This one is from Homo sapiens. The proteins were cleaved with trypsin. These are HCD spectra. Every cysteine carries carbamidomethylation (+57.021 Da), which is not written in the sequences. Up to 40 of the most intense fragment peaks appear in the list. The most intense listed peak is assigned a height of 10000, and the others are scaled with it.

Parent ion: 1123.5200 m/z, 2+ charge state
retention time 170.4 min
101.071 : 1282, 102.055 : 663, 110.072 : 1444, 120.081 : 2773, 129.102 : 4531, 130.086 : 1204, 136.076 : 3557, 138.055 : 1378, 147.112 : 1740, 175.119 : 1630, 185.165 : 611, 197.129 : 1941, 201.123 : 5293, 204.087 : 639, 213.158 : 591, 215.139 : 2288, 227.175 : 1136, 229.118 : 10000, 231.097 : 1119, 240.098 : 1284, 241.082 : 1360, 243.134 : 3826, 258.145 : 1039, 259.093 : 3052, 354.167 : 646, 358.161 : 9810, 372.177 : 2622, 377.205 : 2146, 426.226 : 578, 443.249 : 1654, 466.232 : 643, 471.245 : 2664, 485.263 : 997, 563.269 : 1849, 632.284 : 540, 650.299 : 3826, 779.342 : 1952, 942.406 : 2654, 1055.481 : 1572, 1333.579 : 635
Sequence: VEEILEQADYLYESGETEK isolated at M+1 [low]; or VEEILEQ(deam)ADYLYESGETEK [very low]
A deamidated peptide is hard to tell from a heavier isotope of the unmodified one.
Observed mass: 2245.025 Da (M+1 peak)
Fragment annotation, taking the likeliest candidate: {"147.112": "y1 +K", "377.205": "y3 +TE", "563.269": "y5 +GE", "650.299": "y6 +S", "779.342": "y7 +E", "942.406": "y8 +Y", "1055.481": "y9 +L", "1333.579": "y11 +DY", "229.118": "b2 +VE", "358.161": "b3 +E", "471.245": "b4 +I", "129.102": "y1-H2O", "130.086": "y1-NH3", "258.145": "y2-H2O", "632.284": "y6-H2O", "201.123": "a2", "443.249": "a4", "215.139": "internal EI-CO", "227.175": "internal IL", "231.097": "internal ET", "241.082": "internal EE-H2O", "243.134": "internal EI", "259.093": "internal EE", "354.167": "internal EEI-H2O", "372.177": "internal EEI", "485.263": "internal EEIL", "101.071": "Imm-Q", "102.055": "Imm-E", "136.076": "Imm-Y"}